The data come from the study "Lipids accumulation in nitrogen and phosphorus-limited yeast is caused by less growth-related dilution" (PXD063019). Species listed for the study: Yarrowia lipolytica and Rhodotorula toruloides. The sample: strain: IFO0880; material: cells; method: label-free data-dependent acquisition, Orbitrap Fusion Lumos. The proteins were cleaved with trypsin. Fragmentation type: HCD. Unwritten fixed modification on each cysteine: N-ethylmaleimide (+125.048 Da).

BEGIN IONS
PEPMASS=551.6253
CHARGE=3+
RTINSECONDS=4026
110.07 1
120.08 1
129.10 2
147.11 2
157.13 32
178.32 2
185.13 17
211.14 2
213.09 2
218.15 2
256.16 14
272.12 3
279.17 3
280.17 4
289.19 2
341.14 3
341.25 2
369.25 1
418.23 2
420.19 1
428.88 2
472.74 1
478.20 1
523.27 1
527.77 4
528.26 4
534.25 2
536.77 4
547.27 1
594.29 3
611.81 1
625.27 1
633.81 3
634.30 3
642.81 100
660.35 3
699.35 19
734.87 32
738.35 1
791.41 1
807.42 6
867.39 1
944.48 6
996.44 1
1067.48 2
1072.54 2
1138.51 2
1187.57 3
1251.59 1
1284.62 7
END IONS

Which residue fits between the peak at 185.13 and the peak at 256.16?
Spacing 71.03 -> alanine (A), residue mass 71.04.

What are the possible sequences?
- ALALPDQHFLEEAAK: 99%

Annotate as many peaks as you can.
- 642.81: y11(2+)
- 157.13: a2
- 734.87: y13(2+)
- 699.35: y12(2+)
- 185.13: b2
- 256.16: b3
- 1284.62: y11
- 807.42: y7
- 944.48: y8
- 528.26: y9-17(2+)
- 527.77: y9-18(2+)
- 536.77: y9(2+)
- 594.29: y10(2+)
- 634.30: y11-17(2+)
- 633.81: y11-18(2+)
- 660.35: y6
- 341.14: int. PDQ
- 1187.57: y10
- 272.12: int. EAA
- 147.11: y1
- 418.23: y4
- 218.15: y2
- 1072.54: y9
- 289.19: y3
- 213.09: int. PD
- 129.10: y1-18
- 341.25: a4
- 211.14: int. LP
- 625.27: int. PDQHF
- 369.25: b4
- 478.20: int. PDQH
- 738.35: int. PDQHFL
- 791.41: y14(2+)
- 547.27: y5
- 472.74: y8(2+)
- 110.07: imm. H
- 120.08: imm. F

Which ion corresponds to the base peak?
For m/z 642.81, the assignment is y11(2+): the last 11 residues (PDQHFLEEAAK), charge 2+.

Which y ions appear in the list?
y1, y2, y3, y4, y5, y6, y7, y8, y9, y10, y11, y12, y13 and y14.

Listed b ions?
b2, b3 and b4.